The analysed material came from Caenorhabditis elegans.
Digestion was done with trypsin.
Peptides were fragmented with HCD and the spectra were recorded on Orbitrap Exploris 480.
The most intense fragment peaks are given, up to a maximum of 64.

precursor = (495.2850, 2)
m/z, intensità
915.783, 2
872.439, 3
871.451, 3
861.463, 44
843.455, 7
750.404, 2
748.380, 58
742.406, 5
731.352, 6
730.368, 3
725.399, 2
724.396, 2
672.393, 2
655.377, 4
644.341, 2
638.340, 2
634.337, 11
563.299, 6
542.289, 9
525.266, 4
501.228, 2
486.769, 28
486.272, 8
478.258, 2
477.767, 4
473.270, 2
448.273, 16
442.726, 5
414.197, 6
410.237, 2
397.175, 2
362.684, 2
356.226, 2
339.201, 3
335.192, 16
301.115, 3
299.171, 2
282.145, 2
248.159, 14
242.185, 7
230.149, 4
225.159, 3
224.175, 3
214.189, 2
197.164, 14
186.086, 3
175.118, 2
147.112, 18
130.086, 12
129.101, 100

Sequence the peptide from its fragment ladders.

The precursor ion at m/z 495.2850 carries charge 2+, so its neutral mass is 988.555 Da.

Reading from the C-terminal end, the y series starts at water plus a proton (19.018):
y1 147.112: +128.094 = K
y2 248.159: +101.047 = T
y3 335.192: +87.033 = S
y4 448.273: +113.081 = L/I
y5 563.299: +115.026 = D
y6 634.337: +71.038 = A
y7 748.380: +114.043 = N
y8 861.463: +113.083 = L/I
Whole peptide (MH+) minus the last y ion: 128.10 = K

b-ion ladder, read starting at the N-terminus, from a single proton (1.007):
b2 242.185: +241.178 = a gap, perhaps K + L/I
b3 356.226: +114.041 = N
b ion 542.289: +186.063 = a gap, perhaps W, or A + D, or E + G
b ion 655.377: +113.088 = L/I
b ion 742.406: +87.029 = S
b ion 843.455: +101.049 = T
From the last b ion to the whole peptide (MH+ - H2O): 128.10 = K

The assignment is KLNADLSTK, and calculation gives its mass as 988.555 Da. The ladders do not distinguish L from I.

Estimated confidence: secure, 99%
Annotation: y1-H2O 129.101 | y1-NH3 130.086 | y1 147.112 | NA internal 186.086 | a2 214.189 | b2-H2O 224.175 | b2-NH3 225.159 | y2-H2O 230.149 | b2 242.185 | y2 248.159 | LNA internal 299.171 | NAD internal 301.115 | y3 335.192 | b3-NH3 339.201 | b3 356.226 | b4-NH3 410.237 | LNAD internal 414.197 | y4 448.273 | precursor-H2O^2 486.272 | precursor-NH3^2 486.769 | b5-NH3 525.266 | b5 542.289 | y5 563.299 | y6 634.337 | b6 655.377 | b7-H2O 724.396 | y7-H2O 730.368 | y7-NH3 731.352 | b7 742.406 | y7 748.380 | b8 843.455 | y8 861.463